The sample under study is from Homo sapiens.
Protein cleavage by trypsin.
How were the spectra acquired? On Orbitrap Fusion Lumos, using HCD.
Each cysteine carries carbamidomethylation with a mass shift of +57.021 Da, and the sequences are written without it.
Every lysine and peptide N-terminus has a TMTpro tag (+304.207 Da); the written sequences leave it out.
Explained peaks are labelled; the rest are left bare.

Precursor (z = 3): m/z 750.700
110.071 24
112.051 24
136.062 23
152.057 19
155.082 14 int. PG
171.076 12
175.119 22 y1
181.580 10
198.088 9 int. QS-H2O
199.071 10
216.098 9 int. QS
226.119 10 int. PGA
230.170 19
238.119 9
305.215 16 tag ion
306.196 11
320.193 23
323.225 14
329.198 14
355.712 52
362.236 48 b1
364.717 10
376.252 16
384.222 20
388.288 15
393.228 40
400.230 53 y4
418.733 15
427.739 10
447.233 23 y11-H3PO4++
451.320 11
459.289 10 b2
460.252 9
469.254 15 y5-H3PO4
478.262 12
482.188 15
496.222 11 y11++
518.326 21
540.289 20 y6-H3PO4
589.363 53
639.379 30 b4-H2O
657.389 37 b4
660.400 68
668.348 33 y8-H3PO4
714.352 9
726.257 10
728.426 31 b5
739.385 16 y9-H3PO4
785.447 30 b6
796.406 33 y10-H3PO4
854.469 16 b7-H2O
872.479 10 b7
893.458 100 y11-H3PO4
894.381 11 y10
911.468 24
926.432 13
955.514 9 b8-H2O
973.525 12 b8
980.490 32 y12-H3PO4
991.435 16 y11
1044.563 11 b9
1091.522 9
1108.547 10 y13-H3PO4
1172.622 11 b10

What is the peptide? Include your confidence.
GPPTAGSTAQSPGAGAAS(+79.97)PAGR
Match confidence: confident
Other possibilities: none found

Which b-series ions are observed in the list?
b1, b2, b4, b5, b6, b7, b8, b9 and b10.